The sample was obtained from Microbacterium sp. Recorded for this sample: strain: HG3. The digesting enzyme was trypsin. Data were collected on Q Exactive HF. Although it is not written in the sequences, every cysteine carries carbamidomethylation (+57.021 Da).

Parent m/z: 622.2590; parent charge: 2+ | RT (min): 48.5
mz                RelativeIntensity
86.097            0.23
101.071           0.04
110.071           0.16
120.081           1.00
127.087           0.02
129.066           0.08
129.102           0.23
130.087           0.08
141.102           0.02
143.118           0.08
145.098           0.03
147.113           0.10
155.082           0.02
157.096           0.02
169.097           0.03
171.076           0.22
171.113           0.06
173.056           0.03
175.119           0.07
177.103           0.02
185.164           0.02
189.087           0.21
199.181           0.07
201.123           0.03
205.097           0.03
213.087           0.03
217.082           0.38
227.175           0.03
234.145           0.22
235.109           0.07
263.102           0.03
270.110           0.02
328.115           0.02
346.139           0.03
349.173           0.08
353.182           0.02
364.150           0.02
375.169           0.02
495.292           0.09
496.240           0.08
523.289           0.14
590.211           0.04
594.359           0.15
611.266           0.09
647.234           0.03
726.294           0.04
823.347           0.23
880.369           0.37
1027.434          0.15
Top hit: TDFGPDDFDSK
Posterior probability: 99%
Formula: C54H74N12O22
Calculated mass: 1242.5041 Da
Precursor mass error: -0.5 ppm
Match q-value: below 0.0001
Neutral mass: 1242.503 Da
Order taken from the database: T1-D2
Assignments: imm(F) 120.081, int(GP-CO) 127.087, y1-H2O 129.102, y1-NH3 130.087, y1 147.113, int(GP) 155.082, int(FG-CO) 177.103, a2 189.087, int(FG) 205.097, int(PD) 213.087, b2 217.082, y2 234.145, int(DF-CO) 235.109, int(DF) 263.102, int(GPD) 270.110, int(PDD) 328.115, b3-H2O 346.139, y3 349.173, b3 364.150, y4 496.240, int(PDDFD) 590.211, y5 611.266, y6 726.294, y7 823.347, y8 880.369, y9 1027.434